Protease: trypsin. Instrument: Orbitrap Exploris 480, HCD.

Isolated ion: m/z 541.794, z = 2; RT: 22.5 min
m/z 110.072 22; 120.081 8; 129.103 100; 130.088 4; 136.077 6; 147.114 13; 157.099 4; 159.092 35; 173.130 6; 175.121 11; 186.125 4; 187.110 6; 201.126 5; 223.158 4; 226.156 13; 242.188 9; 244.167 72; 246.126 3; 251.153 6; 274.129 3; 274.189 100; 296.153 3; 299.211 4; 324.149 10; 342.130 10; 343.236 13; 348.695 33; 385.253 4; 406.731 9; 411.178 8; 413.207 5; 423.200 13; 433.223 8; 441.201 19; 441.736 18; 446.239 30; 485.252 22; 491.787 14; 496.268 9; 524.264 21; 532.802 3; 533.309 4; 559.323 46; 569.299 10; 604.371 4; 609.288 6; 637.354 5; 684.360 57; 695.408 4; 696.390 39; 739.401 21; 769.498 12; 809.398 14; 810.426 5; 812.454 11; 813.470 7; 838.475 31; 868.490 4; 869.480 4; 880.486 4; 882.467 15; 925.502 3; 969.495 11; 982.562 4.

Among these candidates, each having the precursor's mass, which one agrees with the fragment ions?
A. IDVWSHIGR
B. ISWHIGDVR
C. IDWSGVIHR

ISWHIGDVR, choice B. Count the b and y ions that match: 3 for A, 14 for B and 3 for C.

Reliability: 99%
Fragment matches: 274.189 (y_2); 559.323 (y_5); 696.390 (y_6); 159.092 (W immonium); 348.695 (y_6^2+); 446.239 (y_4); 485.252 (y_8^2+); 110.072 (H immonium); 524.264 (b_4); 441.736 (y_7^2+); 882.467 (y_7); 809.398 (b_7); 423.200 (int. HIGD); 969.495 (y_8); 175.121 (y_1); 324.149 (int. WH); 496.268 (a_4); 411.178 (int. SWH); 433.223 (y_7-NH3^2+); 173.130 (a_2); 251.153 (int. HI); 201.126 (b_2); 637.354 (b_5); 223.158 (int. HI-CO); 296.153 (int. WH-CO)